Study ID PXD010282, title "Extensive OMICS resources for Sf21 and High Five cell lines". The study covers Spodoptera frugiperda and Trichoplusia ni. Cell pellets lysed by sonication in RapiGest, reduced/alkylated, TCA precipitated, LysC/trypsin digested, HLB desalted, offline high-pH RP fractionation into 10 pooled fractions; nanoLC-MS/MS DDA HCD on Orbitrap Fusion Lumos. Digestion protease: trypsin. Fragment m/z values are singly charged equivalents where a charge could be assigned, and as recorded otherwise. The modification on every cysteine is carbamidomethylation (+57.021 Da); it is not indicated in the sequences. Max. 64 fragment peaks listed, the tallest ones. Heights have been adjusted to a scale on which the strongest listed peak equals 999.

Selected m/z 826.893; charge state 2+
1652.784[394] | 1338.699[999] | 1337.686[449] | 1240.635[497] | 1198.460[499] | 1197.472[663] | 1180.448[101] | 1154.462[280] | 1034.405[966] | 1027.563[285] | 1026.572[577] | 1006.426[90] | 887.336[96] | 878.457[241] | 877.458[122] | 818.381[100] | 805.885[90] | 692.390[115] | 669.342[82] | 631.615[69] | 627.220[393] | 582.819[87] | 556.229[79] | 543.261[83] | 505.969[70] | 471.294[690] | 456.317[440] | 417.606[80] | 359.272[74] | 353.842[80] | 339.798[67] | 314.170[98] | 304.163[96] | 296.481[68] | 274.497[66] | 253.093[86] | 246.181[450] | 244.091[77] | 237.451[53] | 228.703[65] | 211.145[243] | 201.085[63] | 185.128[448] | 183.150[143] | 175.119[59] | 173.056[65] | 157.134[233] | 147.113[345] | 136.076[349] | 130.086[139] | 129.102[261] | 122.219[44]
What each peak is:
1034.405  b8
1197.472  b9
1026.572  y8
246.181  y2
456.317  y4
1652.784  prec
627.220  b5
136.076  immonium Y
147.113  y1
129.102  y1-H2O
130.086  y1-NH3
818.381  prec-NH3(2+)
887.336  b7
244.091  b2
359.272  y3
173.056  b1
Proposed sequence: (carb)-EAMDHPYFYPIVK
Estimated probability: 80%
Neutral mass: 1651.771 Da